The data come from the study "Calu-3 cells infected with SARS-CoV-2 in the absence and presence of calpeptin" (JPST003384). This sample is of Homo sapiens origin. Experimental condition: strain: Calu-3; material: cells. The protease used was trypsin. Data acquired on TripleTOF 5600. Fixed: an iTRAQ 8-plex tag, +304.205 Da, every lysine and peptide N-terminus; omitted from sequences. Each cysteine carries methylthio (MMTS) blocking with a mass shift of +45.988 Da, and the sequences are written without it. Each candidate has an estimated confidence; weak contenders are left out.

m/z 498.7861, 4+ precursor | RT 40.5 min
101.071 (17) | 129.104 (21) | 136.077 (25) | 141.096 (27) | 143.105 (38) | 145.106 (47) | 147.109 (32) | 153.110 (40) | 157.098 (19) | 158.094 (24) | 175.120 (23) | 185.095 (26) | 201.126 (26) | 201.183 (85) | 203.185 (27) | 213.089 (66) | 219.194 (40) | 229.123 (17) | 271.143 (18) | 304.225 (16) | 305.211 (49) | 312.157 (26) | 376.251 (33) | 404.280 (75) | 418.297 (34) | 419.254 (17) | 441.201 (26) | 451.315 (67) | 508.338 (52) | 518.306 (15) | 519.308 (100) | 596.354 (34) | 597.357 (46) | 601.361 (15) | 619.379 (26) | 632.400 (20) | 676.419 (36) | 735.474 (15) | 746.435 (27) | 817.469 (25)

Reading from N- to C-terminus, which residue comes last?
It is lysine (K).

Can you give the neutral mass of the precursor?
Neutral mass: 1991.115 Da; formula: (m/z − 1.00728) × 4.

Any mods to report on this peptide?
No modification to report.

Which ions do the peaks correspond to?
451.315 [y1 +K], 508.338 [y2 +G], 735.474 [y4 +VQ], 404.280 [b1 +V], 519.308 [b2 +D], 632.400 [b3 +I], 746.435 [b4 +N], 817.469 [b5 +A], 619.379 [y3-NH3], 312.157 [internal PDV], 441.201 [internal PDVE], 101.071 [Imm-Q], 305.211 [tag ion]

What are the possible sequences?
VDINAPDVEVQGK
Match probability: 0.99

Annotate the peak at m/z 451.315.
m/z 451.315, ion y1, the last residue (K), charge 1+.

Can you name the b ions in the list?
b1, b2, b3, b4 and b5.